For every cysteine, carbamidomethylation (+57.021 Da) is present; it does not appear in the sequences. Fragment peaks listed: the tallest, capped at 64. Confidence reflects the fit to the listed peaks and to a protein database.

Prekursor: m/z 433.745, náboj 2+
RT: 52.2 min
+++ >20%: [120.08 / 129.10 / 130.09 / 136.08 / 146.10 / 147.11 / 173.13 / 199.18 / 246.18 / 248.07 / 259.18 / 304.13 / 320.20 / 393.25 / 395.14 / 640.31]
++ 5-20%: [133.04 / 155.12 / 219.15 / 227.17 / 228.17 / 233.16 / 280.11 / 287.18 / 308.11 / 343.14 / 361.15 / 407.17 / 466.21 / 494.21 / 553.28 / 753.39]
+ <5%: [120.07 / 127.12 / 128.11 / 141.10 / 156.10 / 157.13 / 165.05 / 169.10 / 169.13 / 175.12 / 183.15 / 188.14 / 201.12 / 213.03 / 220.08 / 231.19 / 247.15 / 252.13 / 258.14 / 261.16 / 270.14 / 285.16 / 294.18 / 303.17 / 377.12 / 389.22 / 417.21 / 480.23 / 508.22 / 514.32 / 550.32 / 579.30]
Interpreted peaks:
- y1, 147.11
- y2, 246.18
- y3, 393.25
- y4, 553.28
- y5, 640.31
- y6, 753.39
- b2, 227.17
- y1-H2O, 129.10
- y1-NH3, 130.09
- y2-H2O, 228.17
- a2, 199.18
- int(LSC-H2O), 343.14
- int(LSC), 361.15
- int(SCF-H2O), 377.12
- int(SCF), 395.14
- int(CFV), 407.17
- int(SCFV), 494.21
- int(LSCF), 508.22
- imm F, 120.08
- imm C(cam), 133.04
Peptide: LLSCFVK - 98%
Chemical formula: C40H67N9O10S | Matched intensity: 48% | Backbone bonds with an ion: 6 of 6 | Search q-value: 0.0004

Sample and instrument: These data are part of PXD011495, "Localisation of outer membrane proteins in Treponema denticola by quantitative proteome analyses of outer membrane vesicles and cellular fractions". Origin (species): Treponema denticola ATCC 35405. Recorded for this sample: strain: ATCC 35405. Protease used: trypsin. Source instrument: Q Exactive.